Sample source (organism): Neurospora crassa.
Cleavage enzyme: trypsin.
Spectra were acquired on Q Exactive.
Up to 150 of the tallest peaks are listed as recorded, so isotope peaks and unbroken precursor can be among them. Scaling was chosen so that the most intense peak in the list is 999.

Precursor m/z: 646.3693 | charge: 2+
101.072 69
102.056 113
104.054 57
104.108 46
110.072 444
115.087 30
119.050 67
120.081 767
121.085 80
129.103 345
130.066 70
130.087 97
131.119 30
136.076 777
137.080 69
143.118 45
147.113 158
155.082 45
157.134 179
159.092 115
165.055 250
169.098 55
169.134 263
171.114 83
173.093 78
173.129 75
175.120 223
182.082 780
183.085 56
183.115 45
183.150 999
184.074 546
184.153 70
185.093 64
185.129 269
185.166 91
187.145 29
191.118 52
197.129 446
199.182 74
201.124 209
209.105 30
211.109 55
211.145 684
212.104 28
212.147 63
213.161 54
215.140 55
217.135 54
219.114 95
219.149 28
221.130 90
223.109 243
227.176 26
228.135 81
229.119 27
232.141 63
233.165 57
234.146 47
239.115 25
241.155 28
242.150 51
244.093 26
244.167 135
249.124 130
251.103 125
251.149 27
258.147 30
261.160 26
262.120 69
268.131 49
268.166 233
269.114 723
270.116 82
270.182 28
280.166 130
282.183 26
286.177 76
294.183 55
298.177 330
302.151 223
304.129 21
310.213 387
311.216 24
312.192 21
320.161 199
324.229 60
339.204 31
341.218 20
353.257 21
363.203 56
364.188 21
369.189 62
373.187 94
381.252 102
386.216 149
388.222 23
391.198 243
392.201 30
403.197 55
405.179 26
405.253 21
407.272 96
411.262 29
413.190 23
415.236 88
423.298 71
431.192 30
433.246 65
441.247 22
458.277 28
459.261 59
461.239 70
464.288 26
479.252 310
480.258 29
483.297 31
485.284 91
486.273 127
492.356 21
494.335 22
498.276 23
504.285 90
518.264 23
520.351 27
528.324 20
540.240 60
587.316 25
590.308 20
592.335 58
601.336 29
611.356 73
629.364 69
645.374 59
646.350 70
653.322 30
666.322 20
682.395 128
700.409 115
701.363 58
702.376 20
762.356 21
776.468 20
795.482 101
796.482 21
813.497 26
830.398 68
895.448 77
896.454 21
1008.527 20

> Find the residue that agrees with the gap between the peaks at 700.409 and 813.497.
That is a gap of 113.088, so it matches leucine or isoleucine (L/I) (residue mass 113.084).

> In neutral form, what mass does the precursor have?
By the relation M = (m/z − 1.00728) × 2, M is 1290.724 Da.

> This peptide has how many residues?
12 residues long.

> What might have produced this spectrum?
1) IATFAPVLPISY (almost certain, 99%)

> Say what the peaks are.
182.082  y1+
136.076  immonium Y
120.081  immonium F
269.114  y2+
310.213  int. PVL
298.177  int. PIS
479.252  y4+
185.129  b2+
391.198  int. ATFA
268.166  b3-H2O+
302.151  int. ATF-H2O
320.161  int. ATF
157.134  a2+
280.166  int. PIS-H2O
682.395  b7-H2O+
486.273  b5-H2O+
251.103  y2-H2O+
700.409  b7+
381.252  int. APVL
795.482  b8-H2O+
504.285  b5+
415.236  b4-H2O+
270.116  y2+ iso1
121.085  immonium F iso1
286.177  b3+
423.298  int. VLPI
461.239  y4-H2O+
137.080  immonium Y iso1
433.246  b4+
324.229  int. LPI
592.335  y5+
183.085  y1+ iso1
392.201  int. ATFA iso1
411.262  int. LPIS
601.336  b6+
480.258  y4+ iso1
520.351  int. PVLPI
813.497  b8+
311.216  int. PVL iso1
796.482  b8-H2O+ iso1
405.253  a4+
364.188  y3-H2O+